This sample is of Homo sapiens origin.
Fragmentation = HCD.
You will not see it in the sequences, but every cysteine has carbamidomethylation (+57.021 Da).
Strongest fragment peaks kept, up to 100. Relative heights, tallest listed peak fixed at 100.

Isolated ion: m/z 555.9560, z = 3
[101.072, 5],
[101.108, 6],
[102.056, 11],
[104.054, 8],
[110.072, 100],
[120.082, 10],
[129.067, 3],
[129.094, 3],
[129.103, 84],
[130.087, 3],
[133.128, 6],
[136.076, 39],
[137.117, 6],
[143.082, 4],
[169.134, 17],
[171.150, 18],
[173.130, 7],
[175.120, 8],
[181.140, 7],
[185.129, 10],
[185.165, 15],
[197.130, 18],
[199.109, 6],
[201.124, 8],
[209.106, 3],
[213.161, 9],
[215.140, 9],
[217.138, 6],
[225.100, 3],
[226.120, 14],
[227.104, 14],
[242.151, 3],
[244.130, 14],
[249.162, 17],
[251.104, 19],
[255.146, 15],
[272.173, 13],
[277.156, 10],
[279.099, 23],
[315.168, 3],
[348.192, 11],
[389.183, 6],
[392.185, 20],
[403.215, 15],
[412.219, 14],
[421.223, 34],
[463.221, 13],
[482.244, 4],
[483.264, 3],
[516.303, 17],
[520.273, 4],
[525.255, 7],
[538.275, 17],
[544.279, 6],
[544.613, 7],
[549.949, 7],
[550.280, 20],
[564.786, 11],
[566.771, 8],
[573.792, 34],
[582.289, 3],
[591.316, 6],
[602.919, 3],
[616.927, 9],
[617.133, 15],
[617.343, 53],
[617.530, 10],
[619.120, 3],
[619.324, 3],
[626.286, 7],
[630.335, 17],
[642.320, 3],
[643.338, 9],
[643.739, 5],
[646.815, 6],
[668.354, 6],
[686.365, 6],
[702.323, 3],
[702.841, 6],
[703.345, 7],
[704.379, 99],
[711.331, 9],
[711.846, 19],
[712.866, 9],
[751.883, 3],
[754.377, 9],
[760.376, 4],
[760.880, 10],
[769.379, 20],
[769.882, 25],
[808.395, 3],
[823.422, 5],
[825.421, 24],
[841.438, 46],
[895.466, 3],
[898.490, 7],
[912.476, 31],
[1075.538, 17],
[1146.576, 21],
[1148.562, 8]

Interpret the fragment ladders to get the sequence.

The 3+ precursor at m/z 555.9560 corresponds to a neutral mass of 1664.846 Da.

Series: y; read from: C-terminus; start: water plus a proton (19.018):
y1 175.120: +156.102 = R
y2 272.173: +97.053 = P
y3 403.215: +131.042 = M
y4 516.303: +113.088 = L/I
y5 617.343: +101.040 = T
y6 704.379: +87.036 = S
y7 841.438: +137.059 = H
y8 912.476: +71.038 = A
y9 1075.538: +163.062 = Y
y10 1146.576: +71.038 = A
MH+ minus the last y ion: 519.28 = a stretch of undetermined residues

Take a proton (1.007) as the start and read the b series from the N-terminus:
b2 244.130: +243.123 = a gap that may be D + K, or R + S (this step gives no order)
b4 520.273: +276.143 = a gap that may be L/I + Y (this step gives no order)
b5 591.316: +71.043 = A
b6 754.377: +163.061 = Y
b7 825.421: +71.044 = A

Partial sequence: [243.123][276.143]AYAHSTLMPR. Leu and Ile weigh the same, so both are written L.

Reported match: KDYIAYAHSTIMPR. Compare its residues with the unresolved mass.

KD accounts for the 243.123 gap (calc. 243.122).
YI accounts for the 276.143 gap (calc. 276.147).
Calculated mass 1664.834 Da; observed 1664.846 Da.

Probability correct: 0.99
What each peak is: y1 175.12, y2 272.17, y3 403.22, y4 516.30, y5 617.34, y6 704.38, y7 841.44, y7^2 421.22, y8 912.48, y9 1075.54, y9^2 538.28, y10 1146.58, y10^2 573.79, y11^2 630.34, y13^2 769.38, b2 244.13, b4 520.27, b5 591.32, b6 754.38, b7 825.42, b9^2 525.26, y2-NH3 255.15, y6-H2O 686.37, y7-H2O 823.42, y7-H2O^2 412.22, y10-H2O^2 564.79, y13-H2O^2 760.38, b2-H2O 226.12, b2-NH3 227.10, b3-H2O 389.18, b7-NH3 808.40, a1 101.11, p-H2O^3 549.95, p-NH3^3 550.28, internal IA 185.13, internal TI-H2O 197.13, internal AH 209.11, internal TI 215.14, internal HS 225.10, internal YI-CO 249.16, internal DY-CO 251.10, internal YI 277.16, internal DY 279.10, internal YIA 348.19, internal DYI 392.19, internal DYIA 463.22, immonium M 104.05, immonium H 110.07, immonium Y 136.08, y13^2 iso1 769.88